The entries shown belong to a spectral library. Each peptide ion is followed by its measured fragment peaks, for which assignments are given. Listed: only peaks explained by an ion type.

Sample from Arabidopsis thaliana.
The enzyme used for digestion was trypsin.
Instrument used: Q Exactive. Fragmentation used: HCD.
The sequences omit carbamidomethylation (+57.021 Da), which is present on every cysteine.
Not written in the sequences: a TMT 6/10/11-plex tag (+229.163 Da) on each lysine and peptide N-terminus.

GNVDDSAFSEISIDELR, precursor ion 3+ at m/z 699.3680
1) 120.08=100 (imm(F))
2) 158.10=7 (y1-NH3)
3) 175.12=23 (y1)
4) 230.17=46 (intact tag)
5) 288.21=17 (y2)
6) 401.24=8 (b2)
7) 417.25=11 (y3)
8) 500.31=13 (b3)
9) 532.28=5 (y4)
10) 615.35=11 (b4)
11) 645.36=7 (y5)
12) 730.37=21 (b5)
13) 732.40=29 (y6)
14) 799.39=12 (b6-H2O)
15) 817.40=17 (b6)
16) 818.41=11 (b6 M+1)
17) 845.49=15 (y7)
18) 870.43=4 (b7-H2O)
19) 888.44=26 (b7)
20) 889.45=20 (b7 M+1)
21) 974.51=5 (y8)
22) 1061.56=10 (y9)
23) 1062.59=13 (y9 M+1)
Estimated confidence: 99%

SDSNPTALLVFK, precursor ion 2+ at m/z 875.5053
1) 120.08=17 (imm(F))
2) 230.17=100 (intact tag)
3) 270.14=7 (internal-PTA)
4) 289.20=5 (a1)
5) 317.20=6 (b1)
6) 376.27=61 (y1)
7) 383.23=7 (internal-PTAL)
8) 432.23=42 (b2)
9) 433.24=6 (b2 M+1)
10) 519.26=25 (b3)
11) 523.34=64 (y2)
12) 605.30=43 (a4)
13) 622.41=35 (y3)
14) 633.30=89 (b4)
15) 730.36=12 (b5)
16) 735.49=28 (y4)
17) 831.41=16 (b6)
18) 848.58=15 (y5)
19) 866.50=13 (precursor-H2O^2)
20) 884.43=7 (b7-H2O)
21) 902.44=41 (b7)
22) 903.45=13 (b7 M+1)
23) 919.62=11 (y6)
24) 1015.52=54 (b8)
25) 1117.71=26 (y8)
26) 1128.62=30 (b9)
27) 1227.68=23 (b10)
Estimated confidence: 99%

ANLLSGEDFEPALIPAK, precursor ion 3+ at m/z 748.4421
1) 120.08=49 (imm(F))
2) 141.10=15 (internal-PA-CO)
3) 169.10=45 (internal-PA)
4) 187.08=4 (internal-GE)
5) 211.15=3 (internal-IP)
6) 230.17=22 (intact tag)
7) 235.11=5 (internal-DF-CO)
8) 263.11=3 (internal-DF)
9) 272.69=9 (y3^2)
10) 277.12=3 (internal-FE)
11) 282.19=25 (internal-PAL)
12) 301.21=3 (b1)
13) 302.10=4 (internal-GED)
14) 376.28=33 (y1)
15) 389.14=6 (internal-SGED)
16) 415.26=7 (b2)
17) 447.32=15 (y2)
18) 500.35=4 (a3)
19) 526.37=3 (y3-H2O)
20) 528.34=16 (b3)
21) 544.37=100 (y3)
22) 641.43=22 (b4)
23) 657.46=9 (y4)
24) 728.46=9 (b5)
25) 785.49=3 (b6)
26) 914.53=4 (b7)
27) 938.64=4 (y7)
28) 1029.56=15 (b8)
29) 1176.64=3 (b9)
30) 1305.69=7 (b10)
Estimated confidence: 99%

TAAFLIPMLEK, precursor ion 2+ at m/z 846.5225
1) 120.08=20 (imm(F))
2) 230.17=78 (intact tag)
3) 331.22=22 (b1)
4) 376.28=62 (y1)
5) 402.26=24 (b2)
6) 473.30=44 (b3)
7) 505.33=15 (y2)
8) 592.37=14 (a4)
9) 618.41=16 (y3)
10) 620.37=92 (b4)
11) 705.46=16 (a5)
12) 733.45=100 (b5)
13) 959.59=17 (y6)
Estimated confidence: 99%

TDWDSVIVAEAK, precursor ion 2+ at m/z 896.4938
1) 230.17=100 (intact tag)
2) 331.22=9 (b1)
3) 376.27=37 (y1)
4) 446.24=37 (b2)
5) 447.31=19 (y2)
6) 576.35=8 (y3)
7) 647.39=17 (y4)
8) 746.46=7 (y5)
9) 747.34=13 (b4)
10) 859.53=10 (y6)
11) 933.45=8 (b6)
Estimated confidence: 99%

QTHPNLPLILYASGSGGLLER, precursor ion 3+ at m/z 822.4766
1) 110.07=13 (imm(H))
2) 136.08=19 (imm(Y))
3) 175.12=34 (y1)
4) 183.15=25 (internal-LP-CO)
5) 184.11=9 (internal-PN-CO)
6) 211.15=34 (internal-LP)
7) 212.11=33 (internal-PN)
8) 230.17=29 (intact tag)
9) 298.68=14 (b3^2)
10) 324.23=18 (internal-LPL)
11) 325.19=17 (internal-PNL)
12) 358.24=10 (b1)
13) 404.23=100 (b5^2)
14) 452.26=10 (b6-NH3^2)
15) 459.29=15 (b2)
16) 460.77=83 (b6^2)
17) 509.30=33 (b7^2)
18) 509.80=39 (b7^2 M+1)
19) 565.84=49 (b8^2)
20) 566.34=55 (b8^2 M+1)
21) 568.35=15 (a3)
22) 578.33=11 (b3-H2O)
23) 596.35=74 (b3)
24) 622.38=10 (b9^2)
25) 788.44=16 (y8)
26) 807.45=14 (b5)
27) 875.47=35 (y9)
28) 892.55=9 (a6)
29) 893.54=8 (a6 M+1)
30) 920.52=20 (b6)
31) 946.51=36 (y10)
32) 1109.58=43 (y11)
33) 1110.58=51 (y11 M+1)
34) 1222.66=25 (y12)
35) 1223.67=31 (y12 M+1)
36) 1335.75=10 (y13)
37) 1336.75=15 (y13 M+1)
38) 1545.90=8 (y15)
Estimated confidence: 99%